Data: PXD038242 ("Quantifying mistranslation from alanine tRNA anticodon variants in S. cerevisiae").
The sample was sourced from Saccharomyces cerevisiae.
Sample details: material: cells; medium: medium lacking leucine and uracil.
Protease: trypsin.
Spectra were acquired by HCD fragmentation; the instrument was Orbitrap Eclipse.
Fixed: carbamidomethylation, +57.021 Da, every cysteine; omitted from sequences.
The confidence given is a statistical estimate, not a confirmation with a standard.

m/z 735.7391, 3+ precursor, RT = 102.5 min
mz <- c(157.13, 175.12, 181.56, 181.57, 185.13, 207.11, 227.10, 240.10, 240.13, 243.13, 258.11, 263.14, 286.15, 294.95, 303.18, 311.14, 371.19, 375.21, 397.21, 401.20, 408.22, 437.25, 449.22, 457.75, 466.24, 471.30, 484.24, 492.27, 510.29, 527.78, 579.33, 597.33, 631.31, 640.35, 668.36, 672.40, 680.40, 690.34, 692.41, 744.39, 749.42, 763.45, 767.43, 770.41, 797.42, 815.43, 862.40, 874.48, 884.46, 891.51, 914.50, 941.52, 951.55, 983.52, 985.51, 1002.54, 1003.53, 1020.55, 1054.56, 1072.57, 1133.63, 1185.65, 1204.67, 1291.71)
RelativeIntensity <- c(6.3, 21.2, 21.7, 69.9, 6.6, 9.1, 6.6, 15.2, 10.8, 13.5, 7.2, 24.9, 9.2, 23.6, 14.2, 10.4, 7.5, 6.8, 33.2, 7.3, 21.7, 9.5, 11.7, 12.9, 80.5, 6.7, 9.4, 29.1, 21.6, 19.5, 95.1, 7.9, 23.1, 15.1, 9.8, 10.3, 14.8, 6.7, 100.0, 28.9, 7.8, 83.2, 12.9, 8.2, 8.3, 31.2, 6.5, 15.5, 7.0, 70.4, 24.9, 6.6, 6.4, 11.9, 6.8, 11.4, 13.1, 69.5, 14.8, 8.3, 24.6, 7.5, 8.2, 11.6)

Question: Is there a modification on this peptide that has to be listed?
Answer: Yes. Modification list: acetylation on K5.

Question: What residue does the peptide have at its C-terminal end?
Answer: Residue: arginine (R).

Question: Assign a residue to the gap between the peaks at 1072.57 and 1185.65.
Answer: That is a gap of 113.08, so it matches leucine or isoleucine (L/I) (residue mass 113.08).

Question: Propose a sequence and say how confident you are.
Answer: FSPEK(+42.01)LAVSALEQAIIYQR (firm, 98%)

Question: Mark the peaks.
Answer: 175.12 (y1) | 303.18 (y2) | 466.24 (y3) | 579.33 (y4) | 692.41 (y5) | 763.45 (y6) | 891.51 (y7) | 1020.55 (y8) | 1133.63 (y9) | 1204.67 (y10) | 1291.71 (y11) | 631.31 (b5) | 744.39 (b6) | 815.43 (b7) | 408.22 (b7^2) | 914.50 (b8) | 457.75 (b8^2) | 1072.57 (b10) | 1185.65 (b11) | 286.15 (y2-NH3) | 449.22 (y3-NH3) | 874.48 (y7-NH3) | 1002.54 (y8-H2O) | 797.42 (b7-H2O) | 983.52 (b9-H2O) | 492.27 (b9-H2O^2) | 1054.56 (b10-H2O) | 527.78 (b10-H2O^2) | 207.11 (a2) | 157.13 (LA-CO internal) | 185.13 (LA internal) | 227.10 (PE internal) | 240.10 (EQ-H2O internal) | 243.13 (LE internal) | 258.11 (EQ internal) | 371.19 (LEQ internal) | 397.21 (PEK(+42.01) internal) | 401.20 (SALE internal) | 484.24 (SPEK(+42.01) internal) | 510.29 (PEK(+42.01)L internal) | 680.40 (PEK(+42.01)LAV internal) | 1003.53 (y8-H2O 13C)

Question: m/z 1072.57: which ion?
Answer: The m/z 1072.57 peak is b10, meaning the first 10 residues (FSPEKLAVSA), charge 1+.

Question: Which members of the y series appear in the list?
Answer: y1, y2, y3, y4, y5, y6, y7, y8, y9, y10 and y11.

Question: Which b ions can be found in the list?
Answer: b5, b6, b7, b8, b10 and b11.

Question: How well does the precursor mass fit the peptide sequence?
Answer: +5.1 ppm, based on a calculated m/z of 735.7353.